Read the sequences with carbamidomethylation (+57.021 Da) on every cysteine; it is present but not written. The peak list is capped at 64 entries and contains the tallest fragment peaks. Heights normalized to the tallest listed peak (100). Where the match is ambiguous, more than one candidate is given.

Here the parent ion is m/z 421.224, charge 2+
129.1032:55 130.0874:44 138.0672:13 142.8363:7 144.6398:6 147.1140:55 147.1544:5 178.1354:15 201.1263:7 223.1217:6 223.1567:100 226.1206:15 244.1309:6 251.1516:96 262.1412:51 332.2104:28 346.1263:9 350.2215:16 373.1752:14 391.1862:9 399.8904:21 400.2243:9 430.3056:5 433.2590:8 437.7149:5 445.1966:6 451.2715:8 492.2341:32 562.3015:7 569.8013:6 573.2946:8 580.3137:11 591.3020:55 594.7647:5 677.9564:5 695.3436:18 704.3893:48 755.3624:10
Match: HLVTEDK (99%)
Mods: none; Intensity explained: 84%; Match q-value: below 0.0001; Observed mass: 840.433 Da
What each peak is: 129.1032 = y1-H2O | 130.0874 = y1-NH3 | 147.1140 = y1 | 201.1263 = int VT | 223.1567 = a2 | 244.1309 = y2-H2O | 251.1516 = b2 | 262.1412 = y2 | 332.2104 = b3-H2O | 346.1263 = int TED | 350.2215 = b3 | 373.1752 = y3-H2O | 391.1862 = y3 | 433.2590 = b4-H2O | 445.1966 = int VTED | 451.2715 = b4 | 492.2341 = y4 | 562.3015 = b5-H2O | 573.2946 = y5-H2O | 580.3137 = b5 | 591.3020 = y5 | 695.3436 = b6 | 704.3893 = y6

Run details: Species of origin: Trichoplusia ni. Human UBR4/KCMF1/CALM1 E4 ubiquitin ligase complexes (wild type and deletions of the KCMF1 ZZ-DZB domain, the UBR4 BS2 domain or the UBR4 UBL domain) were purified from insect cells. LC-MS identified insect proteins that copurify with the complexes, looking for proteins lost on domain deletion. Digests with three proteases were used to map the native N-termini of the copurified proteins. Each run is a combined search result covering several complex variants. Recorded for this sample: strain: High Five cells; material: purified recombinant human UBR4/KCMF1/CALM1 complex with copurified insect proteins; extract: HisTrap affinity and size-exclusion purification. Digest: trypsin. The instrument was Orbitrap Exploris 480, and the fragmentation method was HCD.